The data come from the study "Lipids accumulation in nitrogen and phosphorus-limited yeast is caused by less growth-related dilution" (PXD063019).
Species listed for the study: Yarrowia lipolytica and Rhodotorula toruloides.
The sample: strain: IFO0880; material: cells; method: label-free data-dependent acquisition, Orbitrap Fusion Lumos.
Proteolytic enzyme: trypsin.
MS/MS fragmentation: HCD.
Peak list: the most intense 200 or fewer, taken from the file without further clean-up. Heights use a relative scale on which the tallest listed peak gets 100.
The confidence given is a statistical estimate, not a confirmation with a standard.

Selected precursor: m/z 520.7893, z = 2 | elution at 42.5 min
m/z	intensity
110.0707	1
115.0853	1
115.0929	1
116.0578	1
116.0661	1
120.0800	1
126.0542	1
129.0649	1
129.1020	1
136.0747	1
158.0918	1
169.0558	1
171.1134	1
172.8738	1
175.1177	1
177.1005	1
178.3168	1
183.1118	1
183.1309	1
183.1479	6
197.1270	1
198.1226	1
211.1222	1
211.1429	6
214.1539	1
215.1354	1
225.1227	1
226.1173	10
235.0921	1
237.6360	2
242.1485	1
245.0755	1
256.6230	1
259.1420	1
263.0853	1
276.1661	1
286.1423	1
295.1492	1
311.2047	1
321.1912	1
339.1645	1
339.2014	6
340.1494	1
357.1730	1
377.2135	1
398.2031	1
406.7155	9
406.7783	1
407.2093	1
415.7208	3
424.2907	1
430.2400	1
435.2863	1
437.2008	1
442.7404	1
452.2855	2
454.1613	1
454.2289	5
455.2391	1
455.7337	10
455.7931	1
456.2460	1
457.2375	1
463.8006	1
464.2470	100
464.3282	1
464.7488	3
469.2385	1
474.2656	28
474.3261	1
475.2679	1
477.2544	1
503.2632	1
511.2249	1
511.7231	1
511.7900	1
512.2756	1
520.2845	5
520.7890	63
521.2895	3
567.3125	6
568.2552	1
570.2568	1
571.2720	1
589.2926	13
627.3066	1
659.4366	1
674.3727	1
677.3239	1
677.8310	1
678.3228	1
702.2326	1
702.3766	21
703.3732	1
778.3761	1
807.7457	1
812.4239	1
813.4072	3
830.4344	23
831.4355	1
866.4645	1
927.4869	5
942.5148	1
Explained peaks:
175.12,y1+ +R
276.17,y2+ +T
377.21,y3+ +T
474.27,y4+ +P
237.64,y4++
589.29,y5+ +D
295.15,y5++
702.38,y6+ +I
830.43,y7+ +Q
415.72,y7++
927.49,y8+ +P
464.25,y8++
211.14,b2+ +LP
339.20,b3+ +Q
452.29,b4+ +I
567.31,b5+ +D
866.46,b8+ +PTT
158.09,y1-NH3+
259.14,y2-NH3+
457.24,y4-NH3+
286.14,y5-H2O++
812.42,y7-H2O+
813.41,y7-NH3+
406.72,y7-H2O++
407.21,y7-NH3++
455.24,y8-H2O++
455.73,y8-NH3++
321.19,b3-H2O+
183.15,a2+
311.20,a3+
424.29,a4+
512.28,prec-NH3++
520.79,prec++
198.12,int PQ-CO
214.15,int QI-CO
226.12,int PQ
242.15,int QI
357.17,int QID
454.23,int PQID
464.75,y8++ iso1
475.27,y4+ iso1
521.29,prec++ iso1
831.44,y7+ iso1
Peptide: LPQIDPTTR
Estimated confidence: secure, 99%
PTMs: none
Chemical formula: C45H77N13O15
Share of listed intensity explained: 93%
Measured neutral mass: 1039.564 Da